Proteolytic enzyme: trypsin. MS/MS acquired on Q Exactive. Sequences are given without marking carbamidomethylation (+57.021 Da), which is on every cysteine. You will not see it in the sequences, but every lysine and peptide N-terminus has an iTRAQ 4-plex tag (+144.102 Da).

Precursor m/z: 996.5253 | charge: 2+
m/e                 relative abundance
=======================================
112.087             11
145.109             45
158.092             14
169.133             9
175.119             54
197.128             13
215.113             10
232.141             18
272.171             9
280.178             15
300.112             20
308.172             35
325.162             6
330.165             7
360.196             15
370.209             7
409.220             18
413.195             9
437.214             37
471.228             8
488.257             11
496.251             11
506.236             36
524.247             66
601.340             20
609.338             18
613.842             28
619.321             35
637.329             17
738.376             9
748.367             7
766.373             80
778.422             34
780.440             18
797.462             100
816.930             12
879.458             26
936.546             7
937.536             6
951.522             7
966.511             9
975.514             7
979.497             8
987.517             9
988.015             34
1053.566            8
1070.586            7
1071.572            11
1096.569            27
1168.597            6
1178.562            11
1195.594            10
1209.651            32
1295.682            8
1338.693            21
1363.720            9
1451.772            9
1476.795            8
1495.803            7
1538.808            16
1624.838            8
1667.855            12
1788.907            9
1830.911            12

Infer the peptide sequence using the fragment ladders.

The uncharged mass of the precursor at m/z 996.5253 (2+) is 1991.036 Da.

Reading from the C-terminal end, the y series starts at water plus a proton (19.018):
y1 175.119: +156.101 = R
y2 232.141: +57.022 = G
y3 360.196: +128.055 = Q
y4 488.257: +128.061 = Q
y5 601.340: +113.083 = L/I
y7 797.462: +196.122 = tentatively P + V, order unknown
Gap from the last y ion to MH+: 1194.58 = an unread stretch

Stepping through the b ions from the N-terminus, beginning from a proton (1.007):
b1 308.172: +307.165 = Y with the terminal +144.10
b2 437.214: +129.042 = E
b3 524.247: +87.033 = S
b4 637.329: +113.082 = L/I
b5 766.373: +129.044 = E
b6 879.458: +113.085 = L/I
b8 1195.594: +316.136 = tentatively C(+57.02) + R, order unknown

Reading, N- to C-terminus: YESLEL<gap 316.136><gap 196.122>LQQGR (unresolved stretches are given as masses). Each L may be isoleucine.

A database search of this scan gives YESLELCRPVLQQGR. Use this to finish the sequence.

C[Carbamidomethyl]R accounts for the 316.136 gap (calc. 316.132).
PV accounts for the 196.122 gap (calc. 196.121).
The peptide's calculated mass is 1991.038 Da.

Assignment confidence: confident
Peak identities:
| m/z | ion |
|---|---|
| 175.119 | y1 +R |
| 232.141 | y2 +G |
| 360.196 | y3 +Q |
| 488.257 | y4 +Q |
| 601.340 | y5 +L |
| 797.462 | y7 +PV |
| 613.842 | y10^2+ +LCR |
| 778.422 | y13^2+ +SLE |
| 308.172 | b1 +Y |
| 437.214 | b2 +E |
| 524.247 | b3 +S |
| 637.329 | b4 +L |
| 766.373 | b5 +E |
| 879.458 | b6 +L |
| 1195.594 | b8 +CR |
| 816.930 | b12^2+ |
| 158.092 | y1-NH3 |
| 215.113 | y2-NH3 |
| 471.228 | y4-NH3 |
| 780.440 | y7-NH3 |
| 1096.569 | y9-NH3 |
| 1209.651 | y10-NH3 |
| 1338.693 | y11-NH3 |
| 1451.772 | y12-NH3 |
| 1538.808 | y13-NH3 |
| 1667.855 | y14-NH3 |
| 506.236 | b3-H2O |
| 619.321 | b4-H2O |
| 748.367 | b5-H2O |
| 1178.562 | b8-NH3 |
| 280.178 | a1 |
| 409.220 | a2 |
| 496.251 | a3 |
| 609.338 | a4 |
| 738.376 | a5 |
| 987.517 | parent-H2O^2+ |
| 988.015 | parent-NH3^2+ |
| 169.133 | int PV-CO |
| 197.128 | int PV |
| 330.165 | int ESL |
| 370.209 | int LQQ |
| 112.087 | immonium R-NH3 |
| 145.109 | cleaved tag |